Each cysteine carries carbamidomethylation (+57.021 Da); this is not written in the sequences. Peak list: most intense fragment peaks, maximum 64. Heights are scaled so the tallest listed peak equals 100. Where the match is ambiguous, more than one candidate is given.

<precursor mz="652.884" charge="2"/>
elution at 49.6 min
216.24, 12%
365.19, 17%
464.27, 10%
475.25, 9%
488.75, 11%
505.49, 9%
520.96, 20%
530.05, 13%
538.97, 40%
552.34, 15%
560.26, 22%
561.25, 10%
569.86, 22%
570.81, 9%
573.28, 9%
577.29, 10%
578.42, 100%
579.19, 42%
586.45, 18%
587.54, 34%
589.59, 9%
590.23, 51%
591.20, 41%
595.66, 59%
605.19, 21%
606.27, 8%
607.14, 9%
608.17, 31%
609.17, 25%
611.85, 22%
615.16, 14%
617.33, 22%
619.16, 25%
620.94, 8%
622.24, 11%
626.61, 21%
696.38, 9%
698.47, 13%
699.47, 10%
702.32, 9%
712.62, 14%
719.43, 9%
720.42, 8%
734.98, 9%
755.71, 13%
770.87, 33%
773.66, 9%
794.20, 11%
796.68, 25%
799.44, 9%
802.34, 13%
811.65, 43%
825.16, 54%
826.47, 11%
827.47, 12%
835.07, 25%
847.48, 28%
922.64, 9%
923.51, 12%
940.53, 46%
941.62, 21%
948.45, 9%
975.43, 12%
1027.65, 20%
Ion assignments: b10++ 578.42, y10++ 595.66, b8 940.53, y9++ 538.97, y7 847.48, b8 isotope 941.62, b9 1027.65, y3 365.19, y8 975.43, b7 827.47, b8-NH3 923.51, y6 719.43, y5-H2O 573.28, b6-H2O 696.38, y6-NH3 702.32
Peptide: DLTKKQLISKM
How sure: almost certain, 99%
Formula: C57H105N15O17S
Matched intensity: 31%
Backbone bonds with an ion: 9 of 10
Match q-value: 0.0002
Source protein: Phosphatidylethanolamine N-methyltransferase (cho2, O74787)
Observed mass: 1303.753 Da

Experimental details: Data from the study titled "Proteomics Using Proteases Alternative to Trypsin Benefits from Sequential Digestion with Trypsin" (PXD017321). Sampled organism(s): Schizosaccharomyces pombe OY26. Sample conditions: strain: oy26; material: whole cell lysate; extract: in-gel digest with AspN. Proteins were digested with Asp-N. Spectra from LTQ Orbitrap Elite, fragmentation method CID. Fragment masses are of low resolution, good to about 0.5 m/z.